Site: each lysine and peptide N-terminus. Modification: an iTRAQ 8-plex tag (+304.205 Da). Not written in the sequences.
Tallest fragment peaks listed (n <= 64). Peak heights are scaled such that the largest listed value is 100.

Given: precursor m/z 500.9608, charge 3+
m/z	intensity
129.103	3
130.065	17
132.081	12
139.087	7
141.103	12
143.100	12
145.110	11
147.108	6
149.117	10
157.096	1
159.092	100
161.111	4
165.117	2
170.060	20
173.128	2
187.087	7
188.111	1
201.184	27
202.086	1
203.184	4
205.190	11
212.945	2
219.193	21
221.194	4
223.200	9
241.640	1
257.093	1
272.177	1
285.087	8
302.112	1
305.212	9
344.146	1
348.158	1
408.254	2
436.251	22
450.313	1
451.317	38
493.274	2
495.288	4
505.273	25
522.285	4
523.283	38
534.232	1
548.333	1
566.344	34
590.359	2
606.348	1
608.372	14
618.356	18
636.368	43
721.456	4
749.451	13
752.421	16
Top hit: MSIIWDK
Conf.: 50%
Alternative assignments: MSLIWDK (50%)
The I/L forms fit the peaks equally well.
Precursor neutral mass: 1499.861 Da
Fragment ions (best match): [(451.317, "y1"), (566.344, "y2"), (752.421, "y3"), (436.251, "b1"), (523.283, "b2"), (636.368, "b3"), (749.451, "b4"), (548.333, "y2-H2O"), (505.273, "b2-H2O"), (618.356, "b3-H2O"), (408.254, "a1"), (608.372, "a3"), (721.456, "a4"), (495.288, "parent-NH3+++"), (302.112, "int. WD"), (159.092, "imm. W"), (305.212, "cleaved tag")]

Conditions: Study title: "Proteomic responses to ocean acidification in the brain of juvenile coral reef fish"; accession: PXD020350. Sample: Acanthochromis polyacanthus. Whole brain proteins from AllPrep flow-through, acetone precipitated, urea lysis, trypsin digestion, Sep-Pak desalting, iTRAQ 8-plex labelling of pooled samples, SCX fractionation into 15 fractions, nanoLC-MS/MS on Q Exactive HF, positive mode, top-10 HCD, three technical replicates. Conditions of this sample: material: whole brain; time: juvenile, 5 weeks old; extract: protein, tryptic peptides, SCX fractionated; mixed channels: control and elevated CO2 (short-term, long-term, inter-generational) for sensitive and tolerant parental phenotypes. Digested with trypsin. Analysis was carried out on Q Exactive HF.